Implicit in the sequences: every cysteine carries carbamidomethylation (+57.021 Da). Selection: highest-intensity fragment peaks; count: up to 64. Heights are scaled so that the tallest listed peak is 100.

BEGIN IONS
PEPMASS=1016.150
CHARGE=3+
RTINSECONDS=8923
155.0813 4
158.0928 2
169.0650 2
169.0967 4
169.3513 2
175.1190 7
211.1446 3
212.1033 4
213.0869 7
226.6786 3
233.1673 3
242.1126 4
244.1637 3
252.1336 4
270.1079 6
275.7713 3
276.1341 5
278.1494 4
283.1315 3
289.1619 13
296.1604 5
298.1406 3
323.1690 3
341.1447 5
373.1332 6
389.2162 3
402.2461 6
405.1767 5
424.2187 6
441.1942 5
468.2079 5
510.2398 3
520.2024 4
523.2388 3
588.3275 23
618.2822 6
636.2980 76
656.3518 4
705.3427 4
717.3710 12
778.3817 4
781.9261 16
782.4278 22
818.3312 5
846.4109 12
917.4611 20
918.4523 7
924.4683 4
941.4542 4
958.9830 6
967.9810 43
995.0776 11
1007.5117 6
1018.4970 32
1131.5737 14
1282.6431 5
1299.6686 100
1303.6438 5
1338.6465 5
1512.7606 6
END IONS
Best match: SDLFQ[+0.9840]EDLYPPTAGPDPALTAEEWLGGR (0.75) / SDLFQEDLYPPTAGPDPALTAEEWLGGR selected as M+1 (0.15)
Protein match: Coronin-1A (CORO1A, P31146)
Measured neutral mass: 3045.428 Da
Marked peaks (first sequence):
155.0813 internal GP
158.0928 y1-NH3
169.0967 internal PA
175.1190 y1
213.0869 internal PD
270.1079 internal GPD
278.1494 internal PPT-H2O
289.1619 y3
296.1604 internal PPT
298.1406 b3-H2O
341.1447 internal AGPD
402.2461 y4
424.2187 internal PPTAG
588.3275 y5
717.3710 y6
846.4109 y7
958.9830 y19-H2O++
967.9810 y19++
1018.4970 y9
1131.5737 y10
1282.6431 y12-NH3
1299.6686 y12

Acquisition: This one is from Homo sapiens. Sample details: material: monocyte culture supernatant (secretome); method: SDS-PAGE in-gel digest, nanoLC-MS/MS Q Exactive HCD, label-free. Digestion: trypsin. The peptide ions were fragmented by HCD.